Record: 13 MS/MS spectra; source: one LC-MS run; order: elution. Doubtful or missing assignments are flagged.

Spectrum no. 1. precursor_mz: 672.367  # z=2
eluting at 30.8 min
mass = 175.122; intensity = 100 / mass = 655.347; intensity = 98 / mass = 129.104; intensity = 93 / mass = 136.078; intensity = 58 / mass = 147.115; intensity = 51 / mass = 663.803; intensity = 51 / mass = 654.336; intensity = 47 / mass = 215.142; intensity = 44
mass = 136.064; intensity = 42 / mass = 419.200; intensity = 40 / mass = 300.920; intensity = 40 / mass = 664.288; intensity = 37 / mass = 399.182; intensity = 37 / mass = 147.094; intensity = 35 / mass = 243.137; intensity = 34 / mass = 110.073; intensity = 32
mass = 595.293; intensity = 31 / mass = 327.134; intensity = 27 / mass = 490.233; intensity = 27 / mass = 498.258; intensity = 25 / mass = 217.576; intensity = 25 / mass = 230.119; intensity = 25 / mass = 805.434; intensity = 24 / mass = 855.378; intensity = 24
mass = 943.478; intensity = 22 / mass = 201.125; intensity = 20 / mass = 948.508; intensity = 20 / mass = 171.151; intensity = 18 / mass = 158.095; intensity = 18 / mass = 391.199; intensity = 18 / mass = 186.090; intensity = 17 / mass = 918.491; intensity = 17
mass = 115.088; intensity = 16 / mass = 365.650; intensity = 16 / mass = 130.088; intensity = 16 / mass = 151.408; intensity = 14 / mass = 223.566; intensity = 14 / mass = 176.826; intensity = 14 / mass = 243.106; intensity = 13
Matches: no confident match

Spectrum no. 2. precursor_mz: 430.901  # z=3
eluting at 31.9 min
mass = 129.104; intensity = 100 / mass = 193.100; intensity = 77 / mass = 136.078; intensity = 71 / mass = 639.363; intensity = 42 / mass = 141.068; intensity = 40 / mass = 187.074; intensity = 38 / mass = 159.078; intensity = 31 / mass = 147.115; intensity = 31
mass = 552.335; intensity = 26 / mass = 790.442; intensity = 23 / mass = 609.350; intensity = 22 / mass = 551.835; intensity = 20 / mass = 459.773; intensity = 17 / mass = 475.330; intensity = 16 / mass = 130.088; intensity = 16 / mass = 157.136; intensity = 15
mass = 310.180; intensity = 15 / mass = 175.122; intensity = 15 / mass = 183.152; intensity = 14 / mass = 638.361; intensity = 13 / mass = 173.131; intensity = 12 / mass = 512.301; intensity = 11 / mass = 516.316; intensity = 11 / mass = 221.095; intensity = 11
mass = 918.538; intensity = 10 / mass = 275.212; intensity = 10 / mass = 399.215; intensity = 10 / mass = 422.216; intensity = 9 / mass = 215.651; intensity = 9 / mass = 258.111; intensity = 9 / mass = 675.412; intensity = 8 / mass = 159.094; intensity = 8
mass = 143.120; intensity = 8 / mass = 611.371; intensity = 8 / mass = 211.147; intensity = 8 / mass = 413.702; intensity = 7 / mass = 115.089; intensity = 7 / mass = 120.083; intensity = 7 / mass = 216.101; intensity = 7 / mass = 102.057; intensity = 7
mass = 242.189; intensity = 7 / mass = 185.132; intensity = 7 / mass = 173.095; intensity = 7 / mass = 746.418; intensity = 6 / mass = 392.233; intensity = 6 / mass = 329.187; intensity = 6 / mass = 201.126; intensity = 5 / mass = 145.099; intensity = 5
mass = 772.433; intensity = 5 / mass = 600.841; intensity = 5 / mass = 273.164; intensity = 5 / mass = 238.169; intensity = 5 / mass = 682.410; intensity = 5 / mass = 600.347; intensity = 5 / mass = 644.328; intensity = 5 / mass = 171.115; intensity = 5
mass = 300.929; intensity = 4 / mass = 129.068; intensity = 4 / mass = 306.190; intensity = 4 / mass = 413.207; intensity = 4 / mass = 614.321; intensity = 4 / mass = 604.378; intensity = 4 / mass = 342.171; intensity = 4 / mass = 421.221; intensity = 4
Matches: not identified

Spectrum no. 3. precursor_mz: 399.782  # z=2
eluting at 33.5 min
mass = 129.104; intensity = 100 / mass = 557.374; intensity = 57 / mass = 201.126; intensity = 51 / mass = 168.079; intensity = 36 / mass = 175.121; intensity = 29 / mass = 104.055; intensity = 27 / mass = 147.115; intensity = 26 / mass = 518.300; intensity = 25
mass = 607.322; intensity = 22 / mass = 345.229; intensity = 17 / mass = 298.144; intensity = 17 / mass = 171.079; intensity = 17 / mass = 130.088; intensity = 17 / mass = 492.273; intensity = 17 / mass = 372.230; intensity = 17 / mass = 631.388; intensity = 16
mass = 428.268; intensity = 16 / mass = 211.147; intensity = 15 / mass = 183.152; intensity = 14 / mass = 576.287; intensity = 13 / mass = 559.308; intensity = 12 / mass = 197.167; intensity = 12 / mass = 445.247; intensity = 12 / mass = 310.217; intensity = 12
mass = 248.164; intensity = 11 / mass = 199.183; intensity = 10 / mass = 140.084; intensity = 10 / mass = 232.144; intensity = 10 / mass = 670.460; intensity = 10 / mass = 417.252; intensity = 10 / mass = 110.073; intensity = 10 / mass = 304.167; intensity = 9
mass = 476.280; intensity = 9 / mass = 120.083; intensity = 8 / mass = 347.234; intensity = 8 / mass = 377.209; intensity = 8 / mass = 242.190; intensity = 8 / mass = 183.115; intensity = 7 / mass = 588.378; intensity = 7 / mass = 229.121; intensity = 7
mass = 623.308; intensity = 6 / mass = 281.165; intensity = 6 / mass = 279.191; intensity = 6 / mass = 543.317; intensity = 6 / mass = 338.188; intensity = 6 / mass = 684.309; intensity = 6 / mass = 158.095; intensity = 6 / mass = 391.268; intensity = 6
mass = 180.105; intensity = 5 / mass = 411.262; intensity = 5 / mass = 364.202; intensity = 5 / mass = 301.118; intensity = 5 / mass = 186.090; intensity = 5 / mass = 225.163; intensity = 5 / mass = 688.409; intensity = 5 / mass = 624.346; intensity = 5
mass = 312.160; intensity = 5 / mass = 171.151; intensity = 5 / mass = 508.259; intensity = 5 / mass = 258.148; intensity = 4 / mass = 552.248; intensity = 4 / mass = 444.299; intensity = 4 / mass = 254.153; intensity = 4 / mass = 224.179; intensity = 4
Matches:
1. KLPLVTK (moderate)
Interpreted peaks:
129.10	y1-H2O
130.09	y1-NH3
147.12	y1
224.18	b2-H2O
225.16	b2-NH3
242.19	b2
248.16	y2
279.19	y5²⁺
347.23	y3
391.27	prec-NH3²⁺
557.37	y5
670.46	y6
Probable co-eluting peptide: KTSGAMMM[Oxidation]LGR, 3+, precursor 400.20. Ions: y1 175.12, y2 232.14, y3 345.23, b5 445.25, b6 576.29, y5 623.31

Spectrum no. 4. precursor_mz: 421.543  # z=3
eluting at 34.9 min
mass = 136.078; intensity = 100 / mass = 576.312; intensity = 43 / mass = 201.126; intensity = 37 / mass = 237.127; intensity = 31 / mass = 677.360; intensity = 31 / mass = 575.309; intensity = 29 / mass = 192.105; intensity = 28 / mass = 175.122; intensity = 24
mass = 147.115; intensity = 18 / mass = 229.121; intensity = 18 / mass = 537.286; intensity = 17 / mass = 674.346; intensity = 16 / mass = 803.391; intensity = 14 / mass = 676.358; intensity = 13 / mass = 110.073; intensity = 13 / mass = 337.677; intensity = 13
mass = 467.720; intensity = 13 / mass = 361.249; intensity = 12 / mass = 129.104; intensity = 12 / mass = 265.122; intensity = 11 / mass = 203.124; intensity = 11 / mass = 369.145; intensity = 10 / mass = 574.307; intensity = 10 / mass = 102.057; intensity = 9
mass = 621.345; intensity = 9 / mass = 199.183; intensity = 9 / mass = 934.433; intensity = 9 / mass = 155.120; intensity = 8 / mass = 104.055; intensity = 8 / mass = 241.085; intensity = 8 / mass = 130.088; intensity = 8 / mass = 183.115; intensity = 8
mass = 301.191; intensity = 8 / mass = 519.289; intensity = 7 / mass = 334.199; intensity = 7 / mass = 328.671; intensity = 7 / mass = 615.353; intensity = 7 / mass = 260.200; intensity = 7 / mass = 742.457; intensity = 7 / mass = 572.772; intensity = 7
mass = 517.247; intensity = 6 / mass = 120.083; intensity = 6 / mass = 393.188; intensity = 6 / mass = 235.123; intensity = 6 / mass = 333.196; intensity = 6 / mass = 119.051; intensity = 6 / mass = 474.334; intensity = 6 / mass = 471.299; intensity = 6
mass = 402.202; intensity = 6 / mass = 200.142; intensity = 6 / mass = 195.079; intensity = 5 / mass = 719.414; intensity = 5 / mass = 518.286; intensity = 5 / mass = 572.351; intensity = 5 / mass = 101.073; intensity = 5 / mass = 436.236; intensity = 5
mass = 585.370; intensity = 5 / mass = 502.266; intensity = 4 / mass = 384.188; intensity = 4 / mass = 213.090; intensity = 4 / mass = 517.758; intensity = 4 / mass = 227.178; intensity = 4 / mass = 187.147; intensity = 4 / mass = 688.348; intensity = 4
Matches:
1. VEVMEHTNFR picked at isotope +1 (strong)
Interpreted peaks:
102.06	imm E
104.06	imm M
110.07	imm H
120.08	imm F
175.12	y1
201.13	a2
229.12	b2
328.67	y5-H2O²⁺
337.68	y5²⁺
402.20	y6²⁺
436.24	y3
467.72	y7²⁺
537.29	y4
572.77	y9-H2O²⁺
674.35	y5
803.39	y6
934.43	y7

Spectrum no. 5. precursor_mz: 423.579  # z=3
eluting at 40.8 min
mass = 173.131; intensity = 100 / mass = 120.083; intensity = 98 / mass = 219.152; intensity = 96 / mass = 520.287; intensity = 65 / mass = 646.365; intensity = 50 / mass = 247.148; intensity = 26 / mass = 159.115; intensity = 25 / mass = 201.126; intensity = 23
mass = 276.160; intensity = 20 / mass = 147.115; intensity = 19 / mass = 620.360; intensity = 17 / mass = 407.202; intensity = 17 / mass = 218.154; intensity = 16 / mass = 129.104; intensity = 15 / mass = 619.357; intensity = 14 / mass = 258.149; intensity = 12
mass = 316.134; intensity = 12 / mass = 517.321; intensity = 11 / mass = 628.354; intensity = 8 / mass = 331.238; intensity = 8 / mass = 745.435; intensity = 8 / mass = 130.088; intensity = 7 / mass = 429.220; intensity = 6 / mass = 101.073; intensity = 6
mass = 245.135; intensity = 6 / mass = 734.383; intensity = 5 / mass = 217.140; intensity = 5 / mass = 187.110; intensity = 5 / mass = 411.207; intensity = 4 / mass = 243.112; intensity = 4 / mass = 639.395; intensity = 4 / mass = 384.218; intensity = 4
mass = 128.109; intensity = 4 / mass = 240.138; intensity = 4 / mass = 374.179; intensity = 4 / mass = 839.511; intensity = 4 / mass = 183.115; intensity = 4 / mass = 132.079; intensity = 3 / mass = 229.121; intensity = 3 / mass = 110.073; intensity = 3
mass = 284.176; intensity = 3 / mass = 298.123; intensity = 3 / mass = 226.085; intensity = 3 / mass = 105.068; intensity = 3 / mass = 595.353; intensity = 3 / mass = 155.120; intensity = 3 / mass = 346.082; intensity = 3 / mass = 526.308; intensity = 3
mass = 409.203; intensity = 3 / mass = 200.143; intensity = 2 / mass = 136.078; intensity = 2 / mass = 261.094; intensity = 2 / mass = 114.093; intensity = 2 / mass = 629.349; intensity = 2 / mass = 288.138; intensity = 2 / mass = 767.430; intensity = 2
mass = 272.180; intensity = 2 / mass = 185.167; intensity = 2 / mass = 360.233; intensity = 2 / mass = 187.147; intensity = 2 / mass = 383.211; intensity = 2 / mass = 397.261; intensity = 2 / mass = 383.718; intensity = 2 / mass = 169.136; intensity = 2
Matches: none found

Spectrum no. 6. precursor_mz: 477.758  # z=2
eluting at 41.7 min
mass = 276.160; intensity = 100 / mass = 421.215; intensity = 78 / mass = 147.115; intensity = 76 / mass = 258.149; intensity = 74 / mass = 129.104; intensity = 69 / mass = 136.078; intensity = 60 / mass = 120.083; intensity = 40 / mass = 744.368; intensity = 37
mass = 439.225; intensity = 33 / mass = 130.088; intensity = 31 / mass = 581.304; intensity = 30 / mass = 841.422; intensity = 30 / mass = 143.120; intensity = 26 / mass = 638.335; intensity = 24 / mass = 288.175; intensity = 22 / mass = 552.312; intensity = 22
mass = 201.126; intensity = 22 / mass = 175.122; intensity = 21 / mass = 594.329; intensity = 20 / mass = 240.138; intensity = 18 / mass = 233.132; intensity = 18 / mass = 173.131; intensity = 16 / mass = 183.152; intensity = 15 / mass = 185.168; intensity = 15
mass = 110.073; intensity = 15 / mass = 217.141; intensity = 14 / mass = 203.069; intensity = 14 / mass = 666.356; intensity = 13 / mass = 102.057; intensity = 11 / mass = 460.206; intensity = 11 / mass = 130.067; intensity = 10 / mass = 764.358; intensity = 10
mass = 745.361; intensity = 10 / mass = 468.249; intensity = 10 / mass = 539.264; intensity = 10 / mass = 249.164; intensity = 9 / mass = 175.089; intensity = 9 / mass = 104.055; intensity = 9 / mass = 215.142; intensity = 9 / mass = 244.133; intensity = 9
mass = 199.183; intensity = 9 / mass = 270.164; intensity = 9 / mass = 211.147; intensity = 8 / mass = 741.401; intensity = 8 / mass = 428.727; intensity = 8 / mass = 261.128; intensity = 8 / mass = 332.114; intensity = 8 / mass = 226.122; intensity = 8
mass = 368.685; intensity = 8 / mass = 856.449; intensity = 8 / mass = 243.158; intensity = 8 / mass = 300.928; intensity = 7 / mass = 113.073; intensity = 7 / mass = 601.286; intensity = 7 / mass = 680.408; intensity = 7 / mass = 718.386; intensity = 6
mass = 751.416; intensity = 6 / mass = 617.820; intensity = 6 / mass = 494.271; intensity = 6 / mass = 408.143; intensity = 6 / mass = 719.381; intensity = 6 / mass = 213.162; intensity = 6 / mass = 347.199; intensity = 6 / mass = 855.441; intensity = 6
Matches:
1. LPYSFAEK (strong)
Interpreted peaks:
102.06	imm E
120.08	imm F
129.10	y1-H2O
130.09	y1-NH3
136.08	imm Y
147.12	y1
183.15	a2
211.15	b2
233.13	internal PY-CO
258.15	y2-H2O
261.13	internal PY
276.16	y2
347.20	y3
421.22	y7²⁺
494.27	y4
581.30	y5
744.37	y6
841.42	y7

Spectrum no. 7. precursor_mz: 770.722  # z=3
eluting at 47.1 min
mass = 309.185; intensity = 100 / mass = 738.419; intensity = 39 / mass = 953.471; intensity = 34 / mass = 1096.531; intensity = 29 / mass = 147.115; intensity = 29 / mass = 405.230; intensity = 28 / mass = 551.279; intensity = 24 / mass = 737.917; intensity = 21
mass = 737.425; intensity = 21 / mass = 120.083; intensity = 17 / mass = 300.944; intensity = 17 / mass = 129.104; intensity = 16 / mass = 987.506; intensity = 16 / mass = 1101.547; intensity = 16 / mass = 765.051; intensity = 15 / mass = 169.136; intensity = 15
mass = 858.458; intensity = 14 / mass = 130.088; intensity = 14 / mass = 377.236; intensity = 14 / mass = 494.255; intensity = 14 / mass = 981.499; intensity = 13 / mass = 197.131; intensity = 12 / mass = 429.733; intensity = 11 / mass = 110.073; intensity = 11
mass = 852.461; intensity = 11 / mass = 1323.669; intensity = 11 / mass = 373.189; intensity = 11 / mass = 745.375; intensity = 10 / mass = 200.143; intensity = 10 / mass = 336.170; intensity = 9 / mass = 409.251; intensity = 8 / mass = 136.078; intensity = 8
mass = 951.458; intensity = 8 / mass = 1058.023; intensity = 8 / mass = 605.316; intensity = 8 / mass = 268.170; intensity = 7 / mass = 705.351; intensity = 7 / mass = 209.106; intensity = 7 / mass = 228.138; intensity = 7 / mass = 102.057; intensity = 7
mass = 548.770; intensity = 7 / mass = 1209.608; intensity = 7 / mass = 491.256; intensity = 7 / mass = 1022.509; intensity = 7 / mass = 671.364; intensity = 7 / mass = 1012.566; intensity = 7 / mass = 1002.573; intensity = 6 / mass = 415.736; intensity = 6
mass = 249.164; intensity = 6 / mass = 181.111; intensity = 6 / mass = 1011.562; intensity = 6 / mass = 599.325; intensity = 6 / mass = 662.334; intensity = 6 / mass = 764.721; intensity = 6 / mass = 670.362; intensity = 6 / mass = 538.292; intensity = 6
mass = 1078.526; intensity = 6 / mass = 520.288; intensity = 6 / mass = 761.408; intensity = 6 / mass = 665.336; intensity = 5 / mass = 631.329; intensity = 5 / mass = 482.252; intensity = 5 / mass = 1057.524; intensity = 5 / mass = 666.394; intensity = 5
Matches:
1. KLFATPQHGM[Oxidation]SDEDYSRLAK (strong)
Interpreted peaks:
102.06	imm E
110.07	imm H
120.08	imm F
129.10	y1-H2O
130.09	y1-NH3
136.08	imm Y
147.12	y1
491.26	y8²⁺
520.29	internal YSRL
548.77	y9²⁺
852.46	y7
981.50	y8
1078.53	y9-H2O
1096.53	y9

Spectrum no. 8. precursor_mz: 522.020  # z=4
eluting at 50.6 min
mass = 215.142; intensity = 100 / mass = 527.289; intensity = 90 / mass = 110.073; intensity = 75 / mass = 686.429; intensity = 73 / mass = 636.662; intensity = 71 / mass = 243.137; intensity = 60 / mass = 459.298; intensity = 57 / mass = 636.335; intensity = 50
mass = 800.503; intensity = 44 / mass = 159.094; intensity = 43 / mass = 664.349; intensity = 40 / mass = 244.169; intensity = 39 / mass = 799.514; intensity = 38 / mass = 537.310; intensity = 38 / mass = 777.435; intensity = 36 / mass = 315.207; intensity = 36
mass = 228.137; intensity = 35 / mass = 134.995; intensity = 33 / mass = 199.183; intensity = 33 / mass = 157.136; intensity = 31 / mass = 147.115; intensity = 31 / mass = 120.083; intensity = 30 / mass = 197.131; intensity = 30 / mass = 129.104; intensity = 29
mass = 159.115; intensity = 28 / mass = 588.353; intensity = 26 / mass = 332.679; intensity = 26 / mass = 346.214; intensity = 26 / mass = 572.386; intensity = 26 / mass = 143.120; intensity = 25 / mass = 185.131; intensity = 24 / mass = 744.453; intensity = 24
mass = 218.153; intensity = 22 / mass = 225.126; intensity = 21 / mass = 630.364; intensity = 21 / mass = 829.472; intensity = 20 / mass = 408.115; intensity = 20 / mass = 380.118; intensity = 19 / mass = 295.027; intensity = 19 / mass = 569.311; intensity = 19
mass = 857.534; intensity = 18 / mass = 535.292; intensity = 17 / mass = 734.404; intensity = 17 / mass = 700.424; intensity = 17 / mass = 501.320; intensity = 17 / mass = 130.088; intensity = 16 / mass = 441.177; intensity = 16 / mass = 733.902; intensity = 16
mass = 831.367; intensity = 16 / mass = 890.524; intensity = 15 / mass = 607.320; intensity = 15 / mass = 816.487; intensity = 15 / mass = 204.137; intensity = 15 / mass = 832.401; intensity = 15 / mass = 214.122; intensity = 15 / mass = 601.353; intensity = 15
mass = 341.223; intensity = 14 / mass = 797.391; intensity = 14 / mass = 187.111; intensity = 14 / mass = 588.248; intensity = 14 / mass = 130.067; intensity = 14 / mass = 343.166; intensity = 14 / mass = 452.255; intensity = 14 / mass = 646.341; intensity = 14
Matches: no peptide assigned

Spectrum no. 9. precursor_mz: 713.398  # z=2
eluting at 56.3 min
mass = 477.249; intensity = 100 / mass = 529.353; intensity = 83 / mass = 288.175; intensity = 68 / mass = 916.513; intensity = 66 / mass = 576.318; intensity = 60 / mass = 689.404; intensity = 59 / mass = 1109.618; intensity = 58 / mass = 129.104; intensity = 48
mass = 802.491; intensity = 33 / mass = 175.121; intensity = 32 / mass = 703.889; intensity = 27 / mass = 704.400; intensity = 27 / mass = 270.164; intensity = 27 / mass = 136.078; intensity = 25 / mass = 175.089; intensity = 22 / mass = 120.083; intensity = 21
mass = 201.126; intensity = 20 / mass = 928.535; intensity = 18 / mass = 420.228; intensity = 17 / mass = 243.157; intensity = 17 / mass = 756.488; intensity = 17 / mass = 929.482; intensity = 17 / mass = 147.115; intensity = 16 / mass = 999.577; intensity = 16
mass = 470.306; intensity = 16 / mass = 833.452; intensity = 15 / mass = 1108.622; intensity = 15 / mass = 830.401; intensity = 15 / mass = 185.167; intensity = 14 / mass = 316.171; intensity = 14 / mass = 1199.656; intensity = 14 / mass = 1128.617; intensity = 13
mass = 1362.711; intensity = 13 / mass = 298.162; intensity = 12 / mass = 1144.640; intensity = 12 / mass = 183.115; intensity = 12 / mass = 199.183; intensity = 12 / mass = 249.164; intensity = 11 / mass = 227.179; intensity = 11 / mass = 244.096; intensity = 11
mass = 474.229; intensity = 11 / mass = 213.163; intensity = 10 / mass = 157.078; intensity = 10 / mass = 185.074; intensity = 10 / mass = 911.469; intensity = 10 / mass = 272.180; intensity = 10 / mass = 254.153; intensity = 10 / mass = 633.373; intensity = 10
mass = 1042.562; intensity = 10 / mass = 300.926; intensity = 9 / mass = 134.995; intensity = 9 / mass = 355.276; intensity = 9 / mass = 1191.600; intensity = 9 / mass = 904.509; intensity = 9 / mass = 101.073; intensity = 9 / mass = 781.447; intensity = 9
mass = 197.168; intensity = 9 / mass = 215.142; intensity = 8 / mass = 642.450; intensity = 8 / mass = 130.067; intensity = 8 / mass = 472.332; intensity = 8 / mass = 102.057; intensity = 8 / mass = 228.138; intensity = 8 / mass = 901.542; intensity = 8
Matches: unassigned

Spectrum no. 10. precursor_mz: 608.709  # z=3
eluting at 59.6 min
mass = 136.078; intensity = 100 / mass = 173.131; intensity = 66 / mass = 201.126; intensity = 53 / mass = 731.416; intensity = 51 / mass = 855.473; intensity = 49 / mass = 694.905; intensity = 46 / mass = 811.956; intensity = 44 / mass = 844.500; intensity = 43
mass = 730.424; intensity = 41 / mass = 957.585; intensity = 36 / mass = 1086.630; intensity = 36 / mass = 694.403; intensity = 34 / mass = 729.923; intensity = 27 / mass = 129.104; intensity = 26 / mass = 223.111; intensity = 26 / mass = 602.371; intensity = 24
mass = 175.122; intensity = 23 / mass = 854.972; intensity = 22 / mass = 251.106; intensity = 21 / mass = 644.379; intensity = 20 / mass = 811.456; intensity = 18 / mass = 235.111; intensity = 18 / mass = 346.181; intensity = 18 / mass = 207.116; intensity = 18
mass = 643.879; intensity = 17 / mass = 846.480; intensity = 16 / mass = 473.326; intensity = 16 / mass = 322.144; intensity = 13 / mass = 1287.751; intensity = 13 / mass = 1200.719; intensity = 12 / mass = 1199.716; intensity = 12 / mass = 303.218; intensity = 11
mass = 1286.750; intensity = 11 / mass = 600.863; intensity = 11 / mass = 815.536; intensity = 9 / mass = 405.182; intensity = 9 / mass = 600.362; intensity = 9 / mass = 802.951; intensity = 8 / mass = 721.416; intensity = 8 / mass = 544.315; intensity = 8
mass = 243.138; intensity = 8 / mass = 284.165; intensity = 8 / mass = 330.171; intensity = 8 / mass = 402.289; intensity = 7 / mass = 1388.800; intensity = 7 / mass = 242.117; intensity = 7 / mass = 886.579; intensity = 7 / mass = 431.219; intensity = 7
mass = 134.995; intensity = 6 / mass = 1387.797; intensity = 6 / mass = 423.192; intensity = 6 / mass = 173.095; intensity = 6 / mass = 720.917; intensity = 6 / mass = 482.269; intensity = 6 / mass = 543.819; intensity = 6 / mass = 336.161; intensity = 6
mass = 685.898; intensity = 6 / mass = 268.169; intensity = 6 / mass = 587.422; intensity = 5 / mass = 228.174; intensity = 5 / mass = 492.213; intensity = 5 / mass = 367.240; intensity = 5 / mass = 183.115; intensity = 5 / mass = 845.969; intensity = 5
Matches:
1. KVPGLVDQTADIITILK (very weak)
Interpreted peaks:
183.12	b4-NH3²⁺
228.17	b2
587.42	y5
815.54	y7

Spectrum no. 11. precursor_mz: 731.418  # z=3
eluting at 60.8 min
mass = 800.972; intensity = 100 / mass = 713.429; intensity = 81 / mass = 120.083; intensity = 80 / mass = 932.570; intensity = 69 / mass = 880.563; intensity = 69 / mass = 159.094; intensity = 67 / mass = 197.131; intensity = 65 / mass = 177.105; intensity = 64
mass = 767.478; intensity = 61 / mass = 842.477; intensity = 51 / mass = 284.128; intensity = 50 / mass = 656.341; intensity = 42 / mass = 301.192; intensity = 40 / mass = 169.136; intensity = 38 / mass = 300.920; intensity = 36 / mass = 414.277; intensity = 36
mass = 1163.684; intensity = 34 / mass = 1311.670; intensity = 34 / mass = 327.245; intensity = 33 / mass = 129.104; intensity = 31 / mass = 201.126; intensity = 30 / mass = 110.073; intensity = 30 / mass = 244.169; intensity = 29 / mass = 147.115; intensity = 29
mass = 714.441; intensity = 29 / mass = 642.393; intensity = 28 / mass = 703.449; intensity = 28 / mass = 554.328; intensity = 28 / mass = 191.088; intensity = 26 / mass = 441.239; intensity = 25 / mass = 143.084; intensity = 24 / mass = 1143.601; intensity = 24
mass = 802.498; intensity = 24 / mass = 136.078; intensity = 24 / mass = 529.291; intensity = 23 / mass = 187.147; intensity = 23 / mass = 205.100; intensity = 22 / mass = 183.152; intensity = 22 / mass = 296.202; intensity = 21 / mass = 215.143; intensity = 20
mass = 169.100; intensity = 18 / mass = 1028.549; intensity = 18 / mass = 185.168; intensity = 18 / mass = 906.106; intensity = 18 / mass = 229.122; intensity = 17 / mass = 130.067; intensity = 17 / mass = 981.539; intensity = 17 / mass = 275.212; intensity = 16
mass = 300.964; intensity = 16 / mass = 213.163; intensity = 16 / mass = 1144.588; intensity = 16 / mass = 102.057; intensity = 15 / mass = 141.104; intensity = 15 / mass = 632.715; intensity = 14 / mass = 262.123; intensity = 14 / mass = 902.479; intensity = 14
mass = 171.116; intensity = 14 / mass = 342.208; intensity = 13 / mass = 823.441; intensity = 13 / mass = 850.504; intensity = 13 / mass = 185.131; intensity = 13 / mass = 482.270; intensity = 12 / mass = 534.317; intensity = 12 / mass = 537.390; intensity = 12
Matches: unidentified

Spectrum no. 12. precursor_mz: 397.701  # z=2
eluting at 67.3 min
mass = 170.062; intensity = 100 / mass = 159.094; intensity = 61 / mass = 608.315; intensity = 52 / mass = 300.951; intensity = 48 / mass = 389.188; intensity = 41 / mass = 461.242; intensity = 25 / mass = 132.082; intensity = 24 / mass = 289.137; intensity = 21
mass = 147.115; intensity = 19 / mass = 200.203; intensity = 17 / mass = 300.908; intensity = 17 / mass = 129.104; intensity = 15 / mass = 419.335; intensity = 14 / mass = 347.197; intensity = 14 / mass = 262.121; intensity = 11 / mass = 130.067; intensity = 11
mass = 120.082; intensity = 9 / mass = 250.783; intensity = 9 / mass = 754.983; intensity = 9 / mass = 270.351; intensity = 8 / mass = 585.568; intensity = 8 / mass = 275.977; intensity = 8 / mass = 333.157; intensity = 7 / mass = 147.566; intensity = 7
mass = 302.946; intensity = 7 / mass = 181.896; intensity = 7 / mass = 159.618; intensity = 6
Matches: no confident match

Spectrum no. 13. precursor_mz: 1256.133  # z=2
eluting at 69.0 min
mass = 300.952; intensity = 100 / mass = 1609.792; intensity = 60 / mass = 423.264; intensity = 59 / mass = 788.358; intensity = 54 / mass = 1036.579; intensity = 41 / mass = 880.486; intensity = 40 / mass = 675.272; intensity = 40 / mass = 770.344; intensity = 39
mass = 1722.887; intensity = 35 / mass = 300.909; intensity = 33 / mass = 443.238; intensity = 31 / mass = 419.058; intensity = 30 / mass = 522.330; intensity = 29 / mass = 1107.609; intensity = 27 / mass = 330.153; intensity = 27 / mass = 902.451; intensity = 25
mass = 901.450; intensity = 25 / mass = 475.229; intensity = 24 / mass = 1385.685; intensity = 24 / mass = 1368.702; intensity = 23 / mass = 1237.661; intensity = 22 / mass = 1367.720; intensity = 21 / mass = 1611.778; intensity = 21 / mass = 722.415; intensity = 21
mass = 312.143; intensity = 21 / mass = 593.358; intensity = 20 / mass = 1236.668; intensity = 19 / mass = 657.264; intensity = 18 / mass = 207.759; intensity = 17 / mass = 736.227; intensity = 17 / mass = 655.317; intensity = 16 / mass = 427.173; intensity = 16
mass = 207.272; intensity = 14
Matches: unassigned

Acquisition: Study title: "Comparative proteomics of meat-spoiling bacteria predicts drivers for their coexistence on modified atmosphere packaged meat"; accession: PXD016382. Sample conditions: material: bacterial cells; medium: meat simulation medium; time: exponential growth phase. Protein cleavage by trypsin. Which instrument and fragmentation? Q Exactive HF-X and HCD.